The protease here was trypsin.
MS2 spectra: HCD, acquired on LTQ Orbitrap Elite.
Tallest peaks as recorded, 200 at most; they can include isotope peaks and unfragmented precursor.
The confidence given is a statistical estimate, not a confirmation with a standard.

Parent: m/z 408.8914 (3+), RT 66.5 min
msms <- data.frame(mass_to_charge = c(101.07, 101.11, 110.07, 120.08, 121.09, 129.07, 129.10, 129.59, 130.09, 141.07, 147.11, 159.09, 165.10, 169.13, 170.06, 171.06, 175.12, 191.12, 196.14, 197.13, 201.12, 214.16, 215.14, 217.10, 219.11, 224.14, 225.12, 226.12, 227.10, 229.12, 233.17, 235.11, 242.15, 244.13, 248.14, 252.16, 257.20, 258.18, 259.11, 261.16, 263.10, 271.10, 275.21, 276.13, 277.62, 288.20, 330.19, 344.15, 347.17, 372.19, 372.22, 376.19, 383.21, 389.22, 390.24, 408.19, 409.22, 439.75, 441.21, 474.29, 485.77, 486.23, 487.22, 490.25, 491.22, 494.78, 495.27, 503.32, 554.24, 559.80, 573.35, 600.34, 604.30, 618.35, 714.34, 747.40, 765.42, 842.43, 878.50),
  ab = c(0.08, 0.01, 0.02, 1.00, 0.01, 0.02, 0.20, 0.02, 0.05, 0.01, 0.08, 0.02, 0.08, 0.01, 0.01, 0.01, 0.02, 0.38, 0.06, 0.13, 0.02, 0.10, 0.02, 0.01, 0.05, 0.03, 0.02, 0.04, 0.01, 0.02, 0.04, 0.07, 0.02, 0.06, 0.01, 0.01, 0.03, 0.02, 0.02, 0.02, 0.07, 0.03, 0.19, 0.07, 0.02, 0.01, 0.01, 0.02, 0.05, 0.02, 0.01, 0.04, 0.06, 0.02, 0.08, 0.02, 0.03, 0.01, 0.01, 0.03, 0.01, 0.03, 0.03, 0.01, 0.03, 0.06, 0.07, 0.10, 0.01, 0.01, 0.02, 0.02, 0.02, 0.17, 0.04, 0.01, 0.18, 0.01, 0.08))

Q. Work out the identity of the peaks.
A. imm. Q at 101.07; imm. K at 101.11; imm. F at 120.08; imm. F+i at 121.09; y1-H2O at 129.10; y2-NH3²⁺ at 129.59; y1-NH3 at 130.09; y1 at 147.11; a2 at 191.12; int(DL-CO) at 201.12; int(QL-CO) at 214.16; b2 at 219.11; int(DL) at 229.12; int(LF-CO) at 233.17; int(FD-CO) at 235.11; int(QL) at 242.15; int(DK) at 244.13; int(FQ-CO) at 248.14; y4²⁺ at 252.16; y2-H2O at 257.20; y2-NH3 at 258.18; int(LF) at 261.16; int(FD) at 263.10; y2 at 275.21; int(FQ) at 276.13; int(DLD) at 344.15; b3 at 347.17; y3-H2O at 372.22; int(LFD) at 376.19; y6²⁺ at 383.21; int(FQL) at 389.22; y3 at 390.24; y7²⁺ at 439.75; int(FDLD) at 491.22; y8-H2O²⁺ at 494.78; y8-NH3²⁺ at 495.27; y4 at 503.32; y5-H2O at 600.34; y5 at 618.35; y6-H2O at 747.40; y6 at 765.42; y7 at 878.50

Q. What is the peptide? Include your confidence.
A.
  AFQLFDLDKK (very strong, 99%)

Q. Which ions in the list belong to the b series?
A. b2 and b3.

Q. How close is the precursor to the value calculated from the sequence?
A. Calculated m/z: 408.8923; error: -2.2 ppm.

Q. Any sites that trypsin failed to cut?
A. 1, C-terminal to K9.